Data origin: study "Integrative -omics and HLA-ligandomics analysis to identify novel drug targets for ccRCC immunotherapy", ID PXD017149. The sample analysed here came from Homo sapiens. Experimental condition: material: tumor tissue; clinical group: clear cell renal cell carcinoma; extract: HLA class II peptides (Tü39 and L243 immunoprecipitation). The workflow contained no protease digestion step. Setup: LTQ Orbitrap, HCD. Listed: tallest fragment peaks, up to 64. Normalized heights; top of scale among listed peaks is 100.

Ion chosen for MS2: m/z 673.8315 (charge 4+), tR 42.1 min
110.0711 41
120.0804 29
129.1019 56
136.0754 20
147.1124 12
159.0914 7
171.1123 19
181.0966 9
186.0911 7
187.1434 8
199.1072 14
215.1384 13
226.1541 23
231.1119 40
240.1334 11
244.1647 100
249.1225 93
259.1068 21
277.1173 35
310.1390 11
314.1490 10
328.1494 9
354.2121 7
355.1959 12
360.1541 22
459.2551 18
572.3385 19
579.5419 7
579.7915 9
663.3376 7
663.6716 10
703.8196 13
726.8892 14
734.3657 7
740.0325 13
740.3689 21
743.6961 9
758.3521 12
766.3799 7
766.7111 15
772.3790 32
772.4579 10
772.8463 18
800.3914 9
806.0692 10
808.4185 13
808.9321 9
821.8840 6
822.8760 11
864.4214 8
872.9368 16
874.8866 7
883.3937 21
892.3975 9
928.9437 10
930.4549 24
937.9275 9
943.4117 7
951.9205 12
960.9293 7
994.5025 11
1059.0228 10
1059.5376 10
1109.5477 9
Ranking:
- EFTPTEKDEYACRVNHVTLSQPK | 99%
Elemental formula: C117H182N32O39S
Monoisotopic mass: 2691.2963 Da
Precursor error: +0.2 ppm
Intensity explained: 79%
Backbone bonds with an ion: 15 of 22
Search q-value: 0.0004
Source protein: Beta-2-microglobulin (B2M, P61769)
Organism: Homo sapiens
Precursor neutral mass: 2691.297 Da
Order not fixed by the main ion series: E1-F2, A11-N15, V17-T18, S20-Q21
Ions assigned: 110.0711 = imm. H | 120.0804 = imm. F | 129.1019 = y1-H2O | 136.0754 = imm. Y | 147.1124 = y1 | 171.1123 = internal TP-CO | 181.0966 = internal TP-H2O | 187.1434 = internal TL-CO | 199.1072 = internal TP | 215.1384 = internal TL | 226.1541 = y2-H2O | 244.1647 = y2 | 249.1225 = a2 | 259.1068 = b2-H2O | 277.1173 = b2 | 310.1390 = internal PTE-H2O | 328.1494 = internal PTE | 354.2121 = y3-H2O | 355.1959 = y3-NH3 | 360.1541 = b3-H2O | 459.2551 = y4 | 572.3385 = y5 | 579.5419 = y20++++ | 579.7915 = y20++++ isotope | 663.3376 = y17+++ | 663.6716 = y17+++ isotope | 726.8892 = y13++ | 740.0325 = y19+++ | 740.3689 = y19+++ isotope | 772.3790 = y20+++ | 772.4579 = y7 | 806.0692 = y21+++ | 808.4185 = y14++ | 864.4214 = y15-NH3++ | 872.9368 = y15++ | 883.3937 = b15-H2O++ | 892.3975 = b15++ | 930.4549 = y16++ | 951.9205 = b16-H2O++ | 960.9293 = b16++ | 994.5025 = y17++ | 1059.0228 = y18++ | 1109.5477 = y19++